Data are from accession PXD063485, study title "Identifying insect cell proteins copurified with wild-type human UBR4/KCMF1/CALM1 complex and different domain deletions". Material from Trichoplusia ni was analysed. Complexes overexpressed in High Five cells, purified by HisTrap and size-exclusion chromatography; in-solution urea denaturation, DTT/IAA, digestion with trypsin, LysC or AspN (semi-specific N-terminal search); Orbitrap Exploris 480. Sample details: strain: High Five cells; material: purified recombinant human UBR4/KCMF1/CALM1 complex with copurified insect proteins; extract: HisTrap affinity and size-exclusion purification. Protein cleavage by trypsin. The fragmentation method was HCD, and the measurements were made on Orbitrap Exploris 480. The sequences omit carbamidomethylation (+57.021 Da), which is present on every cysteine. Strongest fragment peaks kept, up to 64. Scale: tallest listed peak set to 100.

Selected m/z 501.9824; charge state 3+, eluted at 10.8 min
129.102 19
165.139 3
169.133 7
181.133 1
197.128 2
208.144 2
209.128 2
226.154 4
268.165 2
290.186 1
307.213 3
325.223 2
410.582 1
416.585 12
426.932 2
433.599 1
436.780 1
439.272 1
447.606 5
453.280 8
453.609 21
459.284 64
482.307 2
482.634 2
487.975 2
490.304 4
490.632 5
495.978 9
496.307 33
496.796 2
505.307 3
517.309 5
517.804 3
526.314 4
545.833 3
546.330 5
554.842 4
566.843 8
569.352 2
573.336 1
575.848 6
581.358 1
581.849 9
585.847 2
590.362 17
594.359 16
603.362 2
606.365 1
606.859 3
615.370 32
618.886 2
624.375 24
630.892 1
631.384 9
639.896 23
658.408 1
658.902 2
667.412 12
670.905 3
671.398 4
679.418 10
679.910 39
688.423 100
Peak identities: y1-H2O 129.102, PV-CO internal 169.133, PV internal 197.128, b2-H2O 208.144, b2-NH3 209.128, b2 226.154, PVA internal 268.165, b3-H2O 307.213, b3 325.223, y11^3 426.932, y7^2 436.780, y12^3 459.284, p-H2O^3 495.978, p-NH3^3 496.307, y8-NH3^2 496.796, y8^2 505.307, y9-H2O^2 545.833, y9-NH3^2 546.330, y9^2 554.842, y10-H2O^2 581.358, y10-NH3^2 581.849, y10^2 590.362, y11-H2O^2 630.892, y11-NH3^2 631.384, y11^2 639.896, b12-NH3^2 670.905, b12^2 679.418, y12-NH3^2 679.910, y12^2 688.423
Peptide: KPVAVHSRARVRK
Confidence: 0.99
Chemical formula: C65H118N26O15
Calculated mass: 1502.9270 Da
Cleavages seen: 7 of 12
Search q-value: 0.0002
Protein match: Ribosomal protein L19 (LOC113496638, A0A7E5VTX2)
Location: 53-65
Organism: Trichoplusia ni
Order not shown by the fragments: S7-R12